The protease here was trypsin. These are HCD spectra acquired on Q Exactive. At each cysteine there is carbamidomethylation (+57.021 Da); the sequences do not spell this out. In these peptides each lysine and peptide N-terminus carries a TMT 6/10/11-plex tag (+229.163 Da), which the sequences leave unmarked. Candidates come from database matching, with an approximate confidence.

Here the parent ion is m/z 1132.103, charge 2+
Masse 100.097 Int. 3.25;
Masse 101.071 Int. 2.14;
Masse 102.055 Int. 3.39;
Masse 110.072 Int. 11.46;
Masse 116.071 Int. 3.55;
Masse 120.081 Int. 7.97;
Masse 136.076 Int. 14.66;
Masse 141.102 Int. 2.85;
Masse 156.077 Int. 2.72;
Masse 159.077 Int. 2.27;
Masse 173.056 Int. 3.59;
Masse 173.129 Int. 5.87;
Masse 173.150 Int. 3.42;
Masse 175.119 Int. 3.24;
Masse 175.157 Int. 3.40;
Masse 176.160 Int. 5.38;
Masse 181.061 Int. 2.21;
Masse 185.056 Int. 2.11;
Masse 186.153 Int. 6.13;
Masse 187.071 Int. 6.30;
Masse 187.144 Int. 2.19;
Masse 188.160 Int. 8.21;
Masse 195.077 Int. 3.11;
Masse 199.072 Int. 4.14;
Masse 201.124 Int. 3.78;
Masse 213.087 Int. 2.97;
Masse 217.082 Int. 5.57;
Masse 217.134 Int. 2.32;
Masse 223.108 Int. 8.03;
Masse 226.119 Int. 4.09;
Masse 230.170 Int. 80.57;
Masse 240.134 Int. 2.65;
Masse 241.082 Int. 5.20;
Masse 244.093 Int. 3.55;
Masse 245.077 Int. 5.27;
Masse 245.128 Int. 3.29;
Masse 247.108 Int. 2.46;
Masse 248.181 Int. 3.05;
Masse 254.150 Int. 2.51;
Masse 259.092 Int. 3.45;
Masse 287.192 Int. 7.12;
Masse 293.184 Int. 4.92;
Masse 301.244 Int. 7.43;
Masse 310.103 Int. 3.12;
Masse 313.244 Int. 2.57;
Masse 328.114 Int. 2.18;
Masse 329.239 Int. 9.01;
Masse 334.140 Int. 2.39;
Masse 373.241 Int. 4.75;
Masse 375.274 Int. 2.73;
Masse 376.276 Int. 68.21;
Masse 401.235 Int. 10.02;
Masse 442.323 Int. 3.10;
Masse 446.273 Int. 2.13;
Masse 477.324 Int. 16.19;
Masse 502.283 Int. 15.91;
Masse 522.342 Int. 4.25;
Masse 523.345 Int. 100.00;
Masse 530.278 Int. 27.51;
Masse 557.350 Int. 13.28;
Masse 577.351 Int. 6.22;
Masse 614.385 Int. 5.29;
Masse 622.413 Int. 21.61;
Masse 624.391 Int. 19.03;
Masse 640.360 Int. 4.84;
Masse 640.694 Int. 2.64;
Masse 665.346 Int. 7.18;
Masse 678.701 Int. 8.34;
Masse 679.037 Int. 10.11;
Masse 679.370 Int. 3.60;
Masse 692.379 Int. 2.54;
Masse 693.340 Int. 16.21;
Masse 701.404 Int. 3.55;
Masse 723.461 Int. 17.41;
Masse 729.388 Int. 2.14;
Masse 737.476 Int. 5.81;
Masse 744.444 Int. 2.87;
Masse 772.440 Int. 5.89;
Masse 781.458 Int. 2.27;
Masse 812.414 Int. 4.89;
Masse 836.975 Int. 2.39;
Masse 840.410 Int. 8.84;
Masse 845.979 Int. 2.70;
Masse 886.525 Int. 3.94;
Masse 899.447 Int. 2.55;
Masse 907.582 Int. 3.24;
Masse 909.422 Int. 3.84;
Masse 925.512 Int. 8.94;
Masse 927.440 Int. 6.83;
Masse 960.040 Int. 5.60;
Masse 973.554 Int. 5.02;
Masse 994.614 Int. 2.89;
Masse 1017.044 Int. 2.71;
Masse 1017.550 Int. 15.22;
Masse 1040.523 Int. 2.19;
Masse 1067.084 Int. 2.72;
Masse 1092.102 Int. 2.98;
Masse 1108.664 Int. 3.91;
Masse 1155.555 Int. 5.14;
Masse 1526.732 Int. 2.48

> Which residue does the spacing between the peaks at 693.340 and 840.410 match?
The separation is 147.070, consistent with phenylalanine (F) at residue mass 147.068.

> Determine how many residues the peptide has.
A total of 16 residues.

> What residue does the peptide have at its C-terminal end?
It is lysine (K).

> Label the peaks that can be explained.
y1 +K	376.276
y2 +T	477.324
y3 +F	624.391
y4 +I	737.476
y6 +GL	907.582
y7 +S	994.614
y8 +N	1108.664
b1 +G	287.192
b2 +N	401.235
b3 +E	530.278
b4 +Y	693.340
b5 +F	840.410
b6 +S	927.440
b7 +I	1040.523
b8 +D	1155.555
b12	1526.732
a2	373.241
a3	502.283
a4	665.346
a5	812.414
a6	899.447
Imm-E	102.055
Imm-F	120.081
Imm-Y	136.076
intact tag	230.170

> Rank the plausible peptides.
GNEYFSIDNSGLIFTK
P(correct): 99%

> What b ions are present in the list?
b1, b2, b3, b4, b5, b6, b7, b8 and b12.